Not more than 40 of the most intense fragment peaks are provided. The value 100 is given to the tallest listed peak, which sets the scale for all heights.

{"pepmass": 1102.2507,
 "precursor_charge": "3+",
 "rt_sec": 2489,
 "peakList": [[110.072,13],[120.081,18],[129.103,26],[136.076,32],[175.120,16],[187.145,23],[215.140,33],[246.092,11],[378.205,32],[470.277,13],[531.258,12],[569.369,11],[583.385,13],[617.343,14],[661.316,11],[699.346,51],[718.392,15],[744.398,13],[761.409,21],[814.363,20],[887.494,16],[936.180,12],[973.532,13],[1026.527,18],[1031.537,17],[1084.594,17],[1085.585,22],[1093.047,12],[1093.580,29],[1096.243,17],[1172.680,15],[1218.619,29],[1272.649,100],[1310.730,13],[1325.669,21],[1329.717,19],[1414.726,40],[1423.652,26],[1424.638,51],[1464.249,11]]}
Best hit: TLYVGNLPFTAEQEDVRDLFAAHGEVVSVK 60%
Measured neutral mass: 3303.730 Da
Peak annotations:
imm. H	110.072
imm. F	120.081
y1-H2O	129.103
imm. Y	136.076
a2	187.145
b2	215.140
b3	378.205
b7-NH3	744.398
p-H2O+++	1096.243
y23++	1272.649
y26++	1414.726
y27++	1464.249

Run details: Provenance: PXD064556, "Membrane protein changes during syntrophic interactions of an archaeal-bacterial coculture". The study covers Nitratidesulfovibrio vulgaris str. Hildenborough and Methanococcus maripaludis S2. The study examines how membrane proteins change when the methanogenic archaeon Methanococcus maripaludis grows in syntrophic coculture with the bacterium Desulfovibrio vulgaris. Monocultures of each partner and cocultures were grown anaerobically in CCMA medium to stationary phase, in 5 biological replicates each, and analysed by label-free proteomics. The sample: material: whole cells; medium: CCMA medium, anaerobic, 37 °C; time: stationary phase. Cleaved with trypsin. Acquisition details: instrument Orbitrap Exploris 480, fragmentation HCD.